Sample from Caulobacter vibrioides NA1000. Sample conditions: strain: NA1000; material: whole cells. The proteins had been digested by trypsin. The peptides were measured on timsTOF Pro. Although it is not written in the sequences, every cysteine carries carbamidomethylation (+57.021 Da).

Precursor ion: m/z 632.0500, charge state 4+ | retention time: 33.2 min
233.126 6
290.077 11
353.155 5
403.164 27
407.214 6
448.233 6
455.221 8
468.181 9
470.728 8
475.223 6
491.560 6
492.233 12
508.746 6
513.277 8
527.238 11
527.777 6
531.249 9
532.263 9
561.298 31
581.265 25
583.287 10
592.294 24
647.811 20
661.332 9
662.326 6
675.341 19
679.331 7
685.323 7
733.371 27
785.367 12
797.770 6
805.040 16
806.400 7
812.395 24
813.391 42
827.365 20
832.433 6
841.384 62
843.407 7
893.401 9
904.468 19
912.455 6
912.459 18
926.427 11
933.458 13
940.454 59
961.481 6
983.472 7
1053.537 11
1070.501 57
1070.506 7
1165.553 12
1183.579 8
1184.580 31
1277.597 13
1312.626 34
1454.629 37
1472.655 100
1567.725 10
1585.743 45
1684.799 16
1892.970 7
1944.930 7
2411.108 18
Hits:
1. IGADHSPYVICELSGNHNGSLER | 99%
Modifications: only the fixed ones
Calculated mass: 2524.1765 Da
Mass error: -2.2 ppm
Explained intensity: 68%
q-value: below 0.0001
Species: Caulobacter vibrioides
What each peak is:
mz,ion
1472.655,y13+
841.384,b8+
940.454,b9+
1070.501,y10+
1585.743,y14+
813.391,a8+
1454.629,y13-H2O+
1312.626,y12+
561.298,y5+
403.164,internal ICE
581.265,b6+
592.294,y11++
812.395,y7+
647.811,y12-H2O++
675.341,y6+
1684.799,y15+
1165.553,y11-H2O+
492.233,y9++
1053.537,b10+
527.238,y10-NH3++
926.427,y8+
1567.725,y14-H2O+
583.287,y11-H2O++
1183.579,y11+
470.728,b9++
455.221,y8-NH3++
1944.930,y17+
983.472,y9+
912.455,a9+
491.560,y13+++